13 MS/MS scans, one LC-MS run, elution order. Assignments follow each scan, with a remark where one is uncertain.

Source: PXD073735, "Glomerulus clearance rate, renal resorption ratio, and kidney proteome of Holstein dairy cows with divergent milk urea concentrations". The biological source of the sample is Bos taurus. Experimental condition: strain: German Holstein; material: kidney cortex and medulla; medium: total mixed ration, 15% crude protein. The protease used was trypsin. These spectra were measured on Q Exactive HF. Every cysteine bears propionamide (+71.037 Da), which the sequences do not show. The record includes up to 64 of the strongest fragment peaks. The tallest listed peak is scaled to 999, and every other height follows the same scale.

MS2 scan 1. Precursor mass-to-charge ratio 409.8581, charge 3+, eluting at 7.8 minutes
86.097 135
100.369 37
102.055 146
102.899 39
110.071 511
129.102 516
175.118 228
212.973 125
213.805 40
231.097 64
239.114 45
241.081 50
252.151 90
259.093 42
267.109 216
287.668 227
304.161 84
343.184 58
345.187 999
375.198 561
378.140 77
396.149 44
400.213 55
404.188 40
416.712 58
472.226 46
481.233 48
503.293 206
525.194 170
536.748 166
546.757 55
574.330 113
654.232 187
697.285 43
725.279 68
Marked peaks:
- y1, 175.118
- y2, 304.161
- y3, 375.198
- y4, 503.293
- y4²⁺, 252.151
- y5, 574.330
- y5²⁺, 287.668
- y7²⁺, 416.712
- y8²⁺, 481.233
- b2, 267.109
- b3, 396.149
- b4, 525.194
- b5, 654.232
- b6, 725.279
- y6-H2O²⁺, 343.184
- y8-H2O²⁺, 472.226
- y9-H2O²⁺, 536.748
- b3-H2O, 378.140
- a2, 239.114
- parent-NH3³⁺, 404.188
- int. EE-CO, 231.097
- int. EE-H2O, 241.081
- int. EE, 259.093
- Imm-E, 102.055
- Imm-H, 110.071
Potential peptides:
1. HEEEEAKAER - almost certain

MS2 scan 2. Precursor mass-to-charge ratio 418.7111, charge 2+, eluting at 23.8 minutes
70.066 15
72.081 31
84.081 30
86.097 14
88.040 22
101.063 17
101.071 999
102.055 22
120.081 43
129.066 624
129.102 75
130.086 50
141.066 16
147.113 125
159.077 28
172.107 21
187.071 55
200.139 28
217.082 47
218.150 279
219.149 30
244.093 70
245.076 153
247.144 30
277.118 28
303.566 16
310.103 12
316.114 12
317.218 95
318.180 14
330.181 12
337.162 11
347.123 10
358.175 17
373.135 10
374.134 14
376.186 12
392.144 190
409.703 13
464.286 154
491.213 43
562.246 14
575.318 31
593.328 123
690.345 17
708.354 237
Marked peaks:
- y1, 147.113
- y2, 218.150
- y3, 317.218
- y4, 464.286
- y5, 593.328
- y6, 708.354
- b2, 129.066
- b3, 244.093
- b4, 373.135
- y1-H2O, 129.102
- y1-NH3, 130.086
- y2-H2O, 200.139
- y5-H2O, 575.318
- y6-H2O, 690.345
- a2, 101.071
- parent-H2O²⁺, 409.703
- int. AD-CO, 159.077
- int. AD, 187.071
- int. DE-CO, 217.082
- int. FV-CO, 219.149
- int. DE, 245.076
- int. FV, 247.144
- int. EF, 277.118
- int. ADE, 316.114
- int. FVA, 318.180
- int. EFV-H2O, 358.175
- int. DEF-H2O, 374.134
- int. EFV, 376.186
- int. DEF, 392.144
- int. DEFV, 491.213
- Imm-V, 72.081
- Imm-K-NH3, 84.081
- Imm-D, 88.040
- Imm-E, 102.055
- Imm-F, 120.081
Potential peptides:
1. GADEFVAK - almost certain

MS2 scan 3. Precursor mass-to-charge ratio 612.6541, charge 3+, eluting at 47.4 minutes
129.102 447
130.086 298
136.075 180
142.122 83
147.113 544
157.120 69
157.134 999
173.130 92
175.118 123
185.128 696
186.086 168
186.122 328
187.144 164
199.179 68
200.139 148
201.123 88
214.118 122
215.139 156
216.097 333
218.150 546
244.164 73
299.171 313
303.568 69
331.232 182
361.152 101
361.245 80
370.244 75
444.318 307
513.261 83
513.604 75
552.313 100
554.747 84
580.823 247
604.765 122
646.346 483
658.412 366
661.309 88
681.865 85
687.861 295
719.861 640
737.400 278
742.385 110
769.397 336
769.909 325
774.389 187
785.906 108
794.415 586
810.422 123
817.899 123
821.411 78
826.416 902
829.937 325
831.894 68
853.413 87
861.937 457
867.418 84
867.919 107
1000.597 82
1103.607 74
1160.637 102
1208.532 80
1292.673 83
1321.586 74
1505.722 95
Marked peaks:
- y1, 147.113
- y2, 218.150
- y3, 331.232
- y4, 444.318
- y9²⁺, 552.313
- y10, 1160.637
- y10²⁺, 580.823
- y11²⁺, 646.346
- y12²⁺, 719.861
- y13²⁺, 769.397
- y14²⁺, 826.416
- y15²⁺, 861.937
- b2, 185.128
- b3, 299.171
- b13, 1505.722
- y1-H2O, 129.102
- y1-NH3, 130.086
- y2-H2O, 200.139
- y2-NH3, 201.123
- y12-CH4SO²⁺, 687.861
- y13-CH4SO²⁺, 737.400
- y14-CH4SO²⁺, 794.415
- y14-NH3²⁺, 817.899
- y15-CH4SO²⁺, 829.937
- a2, 157.134
- int. AN, 186.086
- int. NV-CO, 186.122
- int. NV, 214.118
- int. NVM(+15.99), 361.152
- Imm-Y, 136.075
Potential peptides:
1. LANVM(+15.99)MGPYRQDLLAK - highly likely

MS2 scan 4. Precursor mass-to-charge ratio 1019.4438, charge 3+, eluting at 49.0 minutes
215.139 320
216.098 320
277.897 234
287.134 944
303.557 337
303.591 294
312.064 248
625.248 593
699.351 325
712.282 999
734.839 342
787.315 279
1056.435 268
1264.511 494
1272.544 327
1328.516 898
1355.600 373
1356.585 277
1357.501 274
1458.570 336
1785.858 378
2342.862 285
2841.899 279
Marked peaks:
- y5, 625.248
- y6, 712.282
- y12, 1328.516
- b2, 216.098
- b3, 287.134
- b7, 699.351
- b12, 1272.544
- y12-CH4SO, 1264.511
- b13-H2O, 1355.600
- b13-NH3, 1356.585
- int. TL, 215.139
Potential peptides:
1. SQALGNQNSENETLLEGDDDTLSSM(+15.99)DEK - highly likely

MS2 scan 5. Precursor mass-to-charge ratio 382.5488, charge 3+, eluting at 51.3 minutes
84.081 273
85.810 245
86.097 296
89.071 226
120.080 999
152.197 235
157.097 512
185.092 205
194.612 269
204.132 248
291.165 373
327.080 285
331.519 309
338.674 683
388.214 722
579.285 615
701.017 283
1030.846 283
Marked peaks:
- y2, 204.132
- y3, 291.165
- y4, 388.214
- y4²⁺, 194.612
- int. PS-CO, 157.097
- int. PS, 185.092
- Imm-K-NH3, 84.081
- Imm-L/I, 86.097
- Imm-F, 120.080
Potential peptides:
1. NIVNAFVPSGK - highly likely

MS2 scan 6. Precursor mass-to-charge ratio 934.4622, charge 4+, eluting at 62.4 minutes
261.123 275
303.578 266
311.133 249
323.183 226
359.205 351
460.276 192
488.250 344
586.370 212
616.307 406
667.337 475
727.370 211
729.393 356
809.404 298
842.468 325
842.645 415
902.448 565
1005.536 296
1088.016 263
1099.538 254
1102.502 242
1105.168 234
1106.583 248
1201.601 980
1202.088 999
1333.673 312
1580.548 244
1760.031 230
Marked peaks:
- y3, 359.205
- y4, 488.250
- y5, 616.307
- y6, 729.393
- y7, 842.468
- y8, 1005.536
- y12, 1333.673
- y12²⁺, 667.337
- b21²⁺, 1201.601
Potential peptides:
1. KREDAITQQNTM(+15.99)QNEAVSLLDPGSSYLLQEPSR - about even

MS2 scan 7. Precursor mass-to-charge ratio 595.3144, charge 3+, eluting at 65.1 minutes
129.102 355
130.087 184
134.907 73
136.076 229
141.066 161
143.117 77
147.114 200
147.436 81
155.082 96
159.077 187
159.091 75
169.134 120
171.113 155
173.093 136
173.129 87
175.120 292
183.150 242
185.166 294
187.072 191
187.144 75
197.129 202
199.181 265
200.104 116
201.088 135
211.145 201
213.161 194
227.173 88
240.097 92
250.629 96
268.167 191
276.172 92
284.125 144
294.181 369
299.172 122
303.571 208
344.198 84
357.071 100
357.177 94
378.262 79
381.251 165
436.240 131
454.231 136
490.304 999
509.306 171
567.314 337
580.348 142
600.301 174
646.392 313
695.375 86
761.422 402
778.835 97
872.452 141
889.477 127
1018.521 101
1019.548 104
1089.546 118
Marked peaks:
- y1, 147.114
- y2, 294.181
- y3²⁺, 197.129
- y4, 490.304
- y6, 646.392
- y7, 761.422
- y8, 889.477
- y9, 1018.521
- y10, 1089.546
- b2, 187.072
- b3, 284.125
- b5, 454.231
- b6, 567.314
- b7, 695.375
- y1-H2O, 129.102
- y1-NH3, 130.087
- y2-H2O, 276.172
- y8-NH3, 872.452
- y8-H2O²⁺, 436.240
- y11-H2O²⁺, 600.301
- a2, 159.077
- int. LG-CO, 143.117
- int. LG, 171.113
- int. AE-CO, 173.093
- int. PL-CO, 183.150
- int. QA, 200.104
- int. AE, 201.088
- int. PL, 211.145
- int. PLG, 268.167
- int. GLQ, 299.172
- int. PVF, 344.198
- int. PLGL, 381.251
- int. PLGLQ, 509.306
- int. PLGLQA, 580.348
Potential peptides:
1. ADPLGLQAEQDGVPVFK - almost certain

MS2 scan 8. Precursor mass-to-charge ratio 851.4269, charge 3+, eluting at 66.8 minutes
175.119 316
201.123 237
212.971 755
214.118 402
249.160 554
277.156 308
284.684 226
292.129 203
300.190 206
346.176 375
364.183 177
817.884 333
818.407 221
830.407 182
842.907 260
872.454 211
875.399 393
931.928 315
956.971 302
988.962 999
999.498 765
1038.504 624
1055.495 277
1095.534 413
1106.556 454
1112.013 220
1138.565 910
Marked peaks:
- y1, 175.119
- y13²⁺, 817.884
- y14²⁺, 875.399
- y15²⁺, 931.928
- y16²⁺, 988.962
- y17²⁺, 1038.504
- y19²⁺, 1138.565
- b2, 277.156
- b3, 364.183
- y16-CH4SO²⁺, 956.971
- y19-CH4SO²⁺, 1106.556
- b3-H2O, 346.176
- a2, 249.160
- int. SL, 201.123
- int. VN, 214.118
- int. SLV, 300.190
Potential peptides:
1. LYSLVNLDLSDNRIEQM(+15.99)EEVR - highly likely

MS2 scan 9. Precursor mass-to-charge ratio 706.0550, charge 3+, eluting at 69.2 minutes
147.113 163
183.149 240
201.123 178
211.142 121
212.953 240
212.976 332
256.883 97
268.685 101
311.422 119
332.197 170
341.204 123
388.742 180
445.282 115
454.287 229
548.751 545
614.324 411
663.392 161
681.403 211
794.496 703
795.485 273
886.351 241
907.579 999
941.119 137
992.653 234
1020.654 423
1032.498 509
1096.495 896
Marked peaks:
- y1, 147.113
- y7, 886.351
- y9, 1096.495
- y9²⁺, 548.751
- b6, 681.403
- b6²⁺, 341.204
- b7, 794.496
- b8, 907.579
- b8²⁺, 454.287
- b9, 1020.654
- y2-NH3, 201.123
- y9-CH4SO, 1032.498
- b6-H2O, 663.392
- b6-H2O²⁺, 332.197
- b7-H2O²⁺, 388.742
- b8-H2O²⁺, 445.282
- a9, 992.653
- int. LP-CO, 183.149
- int. LP, 211.142
Potential peptides:
1. RPVLQSLLLPIM(+15.99)DQDYAK - highly likely

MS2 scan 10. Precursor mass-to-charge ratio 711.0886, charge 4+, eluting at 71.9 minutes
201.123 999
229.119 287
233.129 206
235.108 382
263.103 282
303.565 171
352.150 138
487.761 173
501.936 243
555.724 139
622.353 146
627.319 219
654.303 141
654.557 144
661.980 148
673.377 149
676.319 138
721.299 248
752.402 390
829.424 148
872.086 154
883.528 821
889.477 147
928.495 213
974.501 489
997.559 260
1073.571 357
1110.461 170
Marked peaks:
- y5, 627.319
- y8, 974.501
- y8²⁺, 487.761
- y9, 1073.571
- y11²⁺, 622.353
- y13²⁺, 752.402
- y13³⁺, 501.936
- b2, 229.119
- a2, 201.123
- int. SF, 235.108
Potential peptides:
1. DLPAM(+15.99)DKDSFSDPYAVVSFLHQSQK - highly likely

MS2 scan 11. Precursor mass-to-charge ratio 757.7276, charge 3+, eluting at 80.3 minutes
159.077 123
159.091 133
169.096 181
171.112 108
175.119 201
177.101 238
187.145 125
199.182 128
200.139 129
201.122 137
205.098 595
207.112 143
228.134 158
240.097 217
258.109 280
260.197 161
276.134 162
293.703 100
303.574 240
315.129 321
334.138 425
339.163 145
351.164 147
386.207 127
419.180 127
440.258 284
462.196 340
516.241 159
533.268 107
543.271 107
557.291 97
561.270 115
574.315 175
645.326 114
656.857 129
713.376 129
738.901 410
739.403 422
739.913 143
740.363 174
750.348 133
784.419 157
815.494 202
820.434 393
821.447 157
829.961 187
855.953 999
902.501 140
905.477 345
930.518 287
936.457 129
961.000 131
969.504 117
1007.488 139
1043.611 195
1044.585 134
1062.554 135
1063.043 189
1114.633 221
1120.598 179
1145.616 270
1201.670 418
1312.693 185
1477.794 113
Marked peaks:
- y2, 260.197
- y5, 574.315
- y7, 815.494
- y8, 930.518
- y9, 1043.611
- y10, 1114.633
- y11, 1201.670
- y13²⁺, 738.901
- y14²⁺, 820.434
- y15²⁺, 855.953
- y16²⁺, 905.477
- y17²⁺, 969.504
- y19²⁺, 1062.554
- b2, 205.098
- b3, 334.138
- b4, 462.196
- b5, 561.270
- b19²⁺, 1063.043
- y5-NH3, 557.291
- y12-NH3, 1312.693
- y12-NH3²⁺, 656.857
- y17-NH3²⁺, 961.000
- a2, 177.101
- a5, 533.268
- int. SA, 159.077
- int. VA, 171.112
- int. QV-CO, 200.139
- int. QV, 228.134
- int. EQ-H2O, 240.097
- int. EQ, 258.109
- int. FQ, 276.134
- int. GEQ, 315.129
- y13²⁺ isotope, 739.403
Potential peptides:
1. FGEQVAYFQSALDKLNEAIK - almost certain

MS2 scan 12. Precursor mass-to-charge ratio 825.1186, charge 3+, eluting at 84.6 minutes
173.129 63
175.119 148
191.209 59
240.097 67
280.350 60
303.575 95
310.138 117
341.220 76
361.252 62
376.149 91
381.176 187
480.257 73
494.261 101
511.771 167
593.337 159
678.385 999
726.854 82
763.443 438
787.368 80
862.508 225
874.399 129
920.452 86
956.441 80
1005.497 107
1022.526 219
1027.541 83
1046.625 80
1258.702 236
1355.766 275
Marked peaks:
- y1, 175.119
- y4, 480.257
- y5, 593.337
- y7, 763.443
- y8, 862.508
- y10, 1046.625
- y12, 1258.702
- y13, 1355.766
- y13²⁺, 678.385
- b9, 1005.497
- b7-H2O, 787.368
- b8-H2O, 874.399
- int. PPD, 310.138
- int. ALVG, 341.220
- int. PPDA, 381.176
- int. PPDAL, 494.261
Potential peptides:
1. ESLQM(+15.99)SLSLLPPDALVGLITFGR - highly likely

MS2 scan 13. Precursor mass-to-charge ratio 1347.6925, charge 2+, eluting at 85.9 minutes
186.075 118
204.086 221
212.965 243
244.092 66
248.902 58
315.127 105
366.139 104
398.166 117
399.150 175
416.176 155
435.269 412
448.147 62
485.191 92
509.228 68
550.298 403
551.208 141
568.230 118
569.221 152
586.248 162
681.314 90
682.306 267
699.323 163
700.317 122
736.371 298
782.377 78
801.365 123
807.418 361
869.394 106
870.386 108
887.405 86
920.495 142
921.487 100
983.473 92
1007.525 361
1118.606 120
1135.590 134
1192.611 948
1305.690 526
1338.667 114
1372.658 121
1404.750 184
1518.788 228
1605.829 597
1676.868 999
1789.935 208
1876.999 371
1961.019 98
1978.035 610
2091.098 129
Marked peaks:
- y3, 435.269
- y4, 550.298
- y5, 736.371
- y6, 807.418
- y7, 920.495
- y8, 1007.525
- y9, 1135.590
- y10, 1192.611
- y11, 1305.690
- y12, 1404.750
- y13, 1518.788
- y14, 1605.829
- y15, 1676.868
- y16, 1789.935
- y17, 1876.999
- y18, 1978.035
- y19, 2091.098
- b2, 244.092
- b3, 315.127
- b4, 416.176
- y18-NH3, 1961.019
- b4-H2O, 398.166
- b4-NH3, 399.150
- b5-H2O, 485.191
- b6-H2O, 586.248
- b7-H2O, 699.323
- b7-NH3, 700.317
- b8-NH3, 801.365
- b9-H2O, 887.405
- b14-NH3, 1372.658
- parent-H2O²⁺, 1338.667
Potential peptides:
1. QDATSTITSIASNVIGQSLAWDFIR - almost certain